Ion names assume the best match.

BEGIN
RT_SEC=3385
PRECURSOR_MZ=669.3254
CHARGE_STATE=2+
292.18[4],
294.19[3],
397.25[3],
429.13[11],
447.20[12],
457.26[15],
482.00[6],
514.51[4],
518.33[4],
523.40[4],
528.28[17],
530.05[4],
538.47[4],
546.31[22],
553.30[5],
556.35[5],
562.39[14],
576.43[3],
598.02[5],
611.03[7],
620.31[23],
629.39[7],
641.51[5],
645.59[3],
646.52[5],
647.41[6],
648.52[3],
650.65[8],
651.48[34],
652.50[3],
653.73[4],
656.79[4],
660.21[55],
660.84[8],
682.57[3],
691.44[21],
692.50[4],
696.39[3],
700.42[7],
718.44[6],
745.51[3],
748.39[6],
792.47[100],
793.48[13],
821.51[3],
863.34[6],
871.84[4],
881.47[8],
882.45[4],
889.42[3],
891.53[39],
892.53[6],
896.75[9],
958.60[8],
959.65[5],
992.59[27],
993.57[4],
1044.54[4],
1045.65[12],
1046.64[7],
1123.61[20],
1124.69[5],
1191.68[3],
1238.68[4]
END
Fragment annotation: 294.19 -> y2 +FK; 457.26 -> y3 +Y; 620.31 -> y4 +Y; 691.44 -> y5 +A; 792.47 -> y6 +T; 891.53 -> y7 +V; 992.59 -> y8 +T; 1123.61 -> y9 +M; 562.39 -> y9++; 1238.68 -> y10 +D; 447.20 -> b4; 546.31 -> b5 +V; 647.41 -> b6 +T; 718.44 -> b7 +A; 881.47 -> b8 +Y; 1044.54 -> b9 +Y; 1191.68 -> b10 +F; 429.13 -> b4-H2O; 528.28 -> b5-H2O; 629.39 -> b6-H2O; 700.42 -> b7-H2O; 518.33 -> a5; 660.21 -> precursor-H2O++; 648.52 -> b6 isotope; 692.50 -> y5 isotope; 793.48 -> y6 isotope; 882.45 -> b8 isotope; 892.53 -> y7 isotope; 993.57 -> y8 isotope; 1124.69 -> y9 isotope
Proposed peptide: VDMTVTAYYFK, probability 99%
Mods: none
Error: -0.8 ppm
Residues whose order the peaks leave open: none

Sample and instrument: Sample conditions: run type: fraction series; organism: Methanosaeta and Candidatus Velamenicoccus archaeovorus (enrichment culture); material: cells; medium: methanogenic medium with limonene as carbon source; fraction: gel slice 10. Peptides were generated by digestion with trypsin. Peptides were fragmented with CID and the spectra were recorded on LTQ Orbitrap Velos. Fragment masses are of low resolution, good to about 0.5 m/z.